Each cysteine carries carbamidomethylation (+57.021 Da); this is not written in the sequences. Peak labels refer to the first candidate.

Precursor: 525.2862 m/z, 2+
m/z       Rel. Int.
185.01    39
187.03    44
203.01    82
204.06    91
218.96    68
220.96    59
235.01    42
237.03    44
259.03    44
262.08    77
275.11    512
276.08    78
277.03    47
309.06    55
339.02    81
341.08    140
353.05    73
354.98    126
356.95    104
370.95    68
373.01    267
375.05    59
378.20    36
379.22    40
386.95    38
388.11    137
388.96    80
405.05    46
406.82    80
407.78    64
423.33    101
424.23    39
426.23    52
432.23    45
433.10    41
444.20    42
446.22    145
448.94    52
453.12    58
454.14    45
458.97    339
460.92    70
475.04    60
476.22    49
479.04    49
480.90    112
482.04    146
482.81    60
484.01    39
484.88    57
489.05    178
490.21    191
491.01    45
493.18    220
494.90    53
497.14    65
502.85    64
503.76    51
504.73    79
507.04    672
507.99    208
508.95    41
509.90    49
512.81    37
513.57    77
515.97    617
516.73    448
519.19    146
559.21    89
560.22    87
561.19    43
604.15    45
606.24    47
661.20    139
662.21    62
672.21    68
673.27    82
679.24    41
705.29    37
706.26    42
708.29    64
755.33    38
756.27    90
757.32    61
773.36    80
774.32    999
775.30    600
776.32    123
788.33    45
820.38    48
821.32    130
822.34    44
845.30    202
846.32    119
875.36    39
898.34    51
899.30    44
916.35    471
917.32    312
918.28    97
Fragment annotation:
262.08 y2 +SR
446.22 y4 +AI
559.21 y5 +I
773.36 y7 +TL
378.20 b3 +M(ox)ET
788.33 b7
875.36 b8 +S
259.03 b2-H2O
515.97 parent-H2O++
Peptide call: M(ox)ETLIAISR (probable, 90%)
Molecular formula: C44H80N12O15S
Calculated mass: 1048.5587 Da
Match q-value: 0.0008
Protein: UPF0306 protein YhbP (yhbP, P67762)
Measured neutral mass: 1048.558 Da

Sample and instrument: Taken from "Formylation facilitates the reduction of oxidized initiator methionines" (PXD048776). Origin (species): Escherichia coli. Experimental condition: method: C18 nanoLC, Orbitrap Fusion Lumos, positive mode, DDA CID. Enzymatic digestion was performed using trypsin. The fragmentation method was CID. Expect fragment mass errors of up to 0.5 m/z.